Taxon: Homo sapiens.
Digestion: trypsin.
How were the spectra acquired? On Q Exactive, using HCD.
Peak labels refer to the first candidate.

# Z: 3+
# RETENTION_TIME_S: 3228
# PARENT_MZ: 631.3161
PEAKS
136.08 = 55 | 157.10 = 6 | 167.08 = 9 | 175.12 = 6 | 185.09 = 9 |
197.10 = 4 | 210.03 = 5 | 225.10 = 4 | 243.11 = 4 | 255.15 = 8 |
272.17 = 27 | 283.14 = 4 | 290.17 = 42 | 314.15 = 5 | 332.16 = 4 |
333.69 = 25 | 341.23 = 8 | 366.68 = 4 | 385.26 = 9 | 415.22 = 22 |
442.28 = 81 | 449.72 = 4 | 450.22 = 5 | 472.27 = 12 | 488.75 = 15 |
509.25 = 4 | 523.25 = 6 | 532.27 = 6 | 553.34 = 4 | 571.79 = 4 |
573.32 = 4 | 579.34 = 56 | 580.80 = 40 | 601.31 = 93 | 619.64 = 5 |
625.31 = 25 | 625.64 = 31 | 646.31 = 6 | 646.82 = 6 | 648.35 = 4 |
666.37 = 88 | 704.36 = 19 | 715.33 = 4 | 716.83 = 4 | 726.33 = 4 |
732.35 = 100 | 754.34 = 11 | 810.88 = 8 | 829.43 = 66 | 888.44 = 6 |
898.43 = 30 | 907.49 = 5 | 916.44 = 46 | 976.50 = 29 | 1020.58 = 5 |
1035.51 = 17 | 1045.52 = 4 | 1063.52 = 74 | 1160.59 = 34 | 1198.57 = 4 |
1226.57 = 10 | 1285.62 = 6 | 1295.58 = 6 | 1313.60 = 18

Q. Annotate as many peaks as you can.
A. 175.12 = y1 +R | 272.17 = y2 +P | 385.26 = y3 +L | 442.28 = y4 +G | 579.34 = y5 +H | 290.17 = y5^2 | 666.37 = y6 +S | 333.69 = y6^2 | 829.43 = y7 +Y | 415.22 = y7^2 | 976.50 = y8 +F | 488.75 = y8^2 | 532.27 = y9^2 +S | 1160.59 = y10 +P | 580.80 = y10^2 | 646.31 = y11^2 +M | 341.23 = b3 +RAI | 472.27 = b4 +M | 601.31 = b5 +E | 732.35 = b6 +M | 366.68 = b6^2 | 916.44 = b8 +PS | 1226.57 = b10 +FY | 1313.60 = b11 +S | 754.34 = b13^2 +HG | 810.88 = b14^2 +L | 255.15 = y2-NH3 | 648.35 = y6-H2O | 571.79 = y10-H2O^2 | 715.33 = b6-NH3 | 898.43 = b8-H2O | 449.72 = b8-H2O^2 | 523.25 = b9-H2O^2 | 1295.58 = b11-H2O | 716.83 = b12-H2O^2 | 573.32 = a5 | 704.36 = a6 | 888.44 = a8 | 1198.57 = a10 | 625.31 = parent-H2O^3 | 625.64 = parent-NH3^3 | 157.10 = internal PS-CO | 167.08 = internal PS-H2O | 185.09 = internal PS | 197.10 = internal SH-CO | 225.10 = internal SH | 314.15 = internal PSF-H2O | 332.16 = internal PSF | 136.08 = immonium Y | 450.22 = b8-H2O^2 13C | 646.82 = y11^2 13C

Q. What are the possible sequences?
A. RAIMEMPSFYSHGLPR [secure, 99%]